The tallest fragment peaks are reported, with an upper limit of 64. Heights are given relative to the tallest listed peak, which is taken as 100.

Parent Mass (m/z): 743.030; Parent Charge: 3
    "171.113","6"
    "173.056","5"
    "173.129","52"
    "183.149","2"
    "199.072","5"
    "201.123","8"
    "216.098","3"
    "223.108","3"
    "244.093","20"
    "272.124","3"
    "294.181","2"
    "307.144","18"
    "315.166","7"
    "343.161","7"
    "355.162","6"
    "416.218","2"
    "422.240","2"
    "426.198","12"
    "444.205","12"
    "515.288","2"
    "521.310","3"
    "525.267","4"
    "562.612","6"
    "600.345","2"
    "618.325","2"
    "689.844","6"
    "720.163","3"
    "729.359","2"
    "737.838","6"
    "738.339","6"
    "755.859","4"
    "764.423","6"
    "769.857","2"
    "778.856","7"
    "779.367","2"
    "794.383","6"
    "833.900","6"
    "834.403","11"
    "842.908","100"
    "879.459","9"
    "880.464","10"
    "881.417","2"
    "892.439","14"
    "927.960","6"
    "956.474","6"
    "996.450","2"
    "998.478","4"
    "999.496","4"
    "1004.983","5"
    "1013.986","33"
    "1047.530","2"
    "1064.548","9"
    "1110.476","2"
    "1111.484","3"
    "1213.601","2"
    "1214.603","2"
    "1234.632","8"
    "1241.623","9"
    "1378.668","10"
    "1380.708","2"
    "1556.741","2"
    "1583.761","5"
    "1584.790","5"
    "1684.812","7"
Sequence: SLN[+0.9840]GAVPLGSNAREESSIHC[+57.0215]K (secure)
Monoisotopic mass: 2226.0699 Da | Share of listed intensity explained: 74% | Cleavages seen: 10 of 20 | Protein: Activity-dependent neuroprotector homeobox protein (ADNP, Q9H2P0) | Location: 204-224 | Protein's organism: Homo sapiens | Measured neutral mass: 2226.068 Da | Stretches of unproven order: S1-L2, G9-S16, S17-I18, C20-K21
Peak identities:
y2: 307.144
y13²⁺: 737.838
y14²⁺: 794.383
y15: 1684.812
y15²⁺: 842.908
y17²⁺: 927.960
y18²⁺: 956.474
y19²⁺: 1013.986
b2: 201.123
b5: 444.205
b16: 1583.761
b18²⁺: 892.439
y15-H2O²⁺: 833.900
y15-NH3²⁺: 834.403
y19-H2O²⁺: 1004.983
b4-H2O: 355.162
b5-H2O: 426.198
b6-H2O: 525.267
b10-H2O: 879.459
b12-H2O: 1064.548
a2: 173.129
a5: 416.218
int AV: 171.113
int N[+0.9840]G: 173.056
int N[+0.9840]GA: 244.093
int N[+0.9840]GAV: 343.161
y13²⁺ iso1: 738.339
b10-H2O iso1: 880.464

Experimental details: The sample material stems from Homo sapiens. Sample conditions: strain: U2OS; treatment: hydroxyurea; time: 24 h; extract: His10-SUMO-2 conjugate purification (denaturing). Proteolytic enzyme: trypsin. The experiment used HCD for fragmentation.